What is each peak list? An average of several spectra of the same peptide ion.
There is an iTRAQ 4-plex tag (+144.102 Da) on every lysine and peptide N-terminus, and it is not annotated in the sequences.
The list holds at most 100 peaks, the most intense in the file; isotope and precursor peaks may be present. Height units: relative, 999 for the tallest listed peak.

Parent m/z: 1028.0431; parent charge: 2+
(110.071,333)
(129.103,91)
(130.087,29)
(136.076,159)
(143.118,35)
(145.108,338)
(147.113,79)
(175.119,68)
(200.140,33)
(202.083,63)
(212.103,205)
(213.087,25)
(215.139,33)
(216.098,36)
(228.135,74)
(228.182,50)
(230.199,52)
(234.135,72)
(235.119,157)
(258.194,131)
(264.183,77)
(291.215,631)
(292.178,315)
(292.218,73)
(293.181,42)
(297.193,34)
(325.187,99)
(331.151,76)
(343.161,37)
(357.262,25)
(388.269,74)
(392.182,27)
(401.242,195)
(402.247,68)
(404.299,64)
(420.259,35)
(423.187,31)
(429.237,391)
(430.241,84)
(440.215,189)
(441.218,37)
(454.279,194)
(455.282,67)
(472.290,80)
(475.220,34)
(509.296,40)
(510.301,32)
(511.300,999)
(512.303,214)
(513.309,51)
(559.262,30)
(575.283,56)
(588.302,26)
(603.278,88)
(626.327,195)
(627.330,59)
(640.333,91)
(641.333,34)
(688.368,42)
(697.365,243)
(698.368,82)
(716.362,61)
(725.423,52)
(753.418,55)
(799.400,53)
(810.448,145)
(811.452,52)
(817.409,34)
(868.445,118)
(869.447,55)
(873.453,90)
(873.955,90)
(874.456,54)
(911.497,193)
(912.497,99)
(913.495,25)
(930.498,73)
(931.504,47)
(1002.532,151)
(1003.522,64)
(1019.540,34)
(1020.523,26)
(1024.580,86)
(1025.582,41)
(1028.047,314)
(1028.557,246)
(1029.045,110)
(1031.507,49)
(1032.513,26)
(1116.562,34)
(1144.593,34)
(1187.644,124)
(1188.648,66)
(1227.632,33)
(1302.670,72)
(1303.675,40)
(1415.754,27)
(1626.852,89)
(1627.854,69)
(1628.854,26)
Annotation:
| m/z | ion |
|---|---|
| 110.071 | immonium H |
| 136.076 | immonium Y |
| 145.108 | tag ion |
| 200.140 | int. NI-CO |
| 212.103 | int. PN |
| 215.139 | int. LT |
| 228.135 | int. NI |
| 235.119 | int. HP |
| 264.183 | a1 |
| 291.215 | y1 |
| 292.178 | b1 |
| 292.218 | y1 13C |
| 293.181 | b1 13C |
| 325.187 | int. PNI |
| 343.161 | int. NID |
| 392.182 | int. IDY |
| 401.242 | a2 |
| 402.247 | a2 13C |
| 429.237 | b2 |
| 430.241 | b2 13C |
| 440.215 | int. PNID |
| 441.218 | int. PNID 13C |
| 454.279 | y2 |
| 455.282 | y2 13C |
| 511.300 | y3 |
| 512.303 | y3 13C |
| 513.309 | y3 13C2 |
| 603.278 | int. PNIDY |
| 626.327 | y4 |
| 627.330 | y4 13C |
| 640.333 | b4 |
| 641.333 | b4 13C |
| 697.365 | y5 |
| 698.368 | y5 13C |
| 716.362 | int. PNIDYL |
| 725.423 | a5 |
| 753.418 | b5 |
| 810.448 | y6 |
| 811.452 | y6 13C |
| 868.445 | b6 |
| 869.447 | b6 13C |
| 873.453 | y14-H2O^2 |
| 873.955 | y14-H2O^2 13C |
| 874.456 | y14-H2O^2 13C2 |
| 911.497 | y7 |
| 912.497 | y7 13C |
| 913.495 | y7 13C2 |
| 1003.522 | a7 |
| 1019.540 | prec-NH3^2 |
| 1024.580 | y8 |
| 1025.582 | y8 13C |
| 1028.047 | prec^2 |
| 1028.557 | prec^2 13C |
| 1029.045 | prec^2 13C2 |
| 1031.507 | b7 |
| 1032.513 | b7 13C |
| 1144.593 | b8 |
| 1187.644 | y9 |
| 1188.648 | y9 13C |
| 1227.632 | b9-H2O |
| 1302.670 | y10 |
| 1303.675 | y10 13C |
| 1415.754 | y11 |
| 1626.852 | y13 |
| 1627.854 | y13 13C |
| 1628.854 | y13 13C2 |
Interpretation: FHPNIDYLTLADGYK 99%
Formula: C91[13C]6H143N21[15N]2O26; Calculated monoisotopic mass: 2054.0717 Da; Cleavages seen: 13 of 14

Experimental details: The biological source of the sample is Plasmodium falciparum. Fragmentation was done with HCD.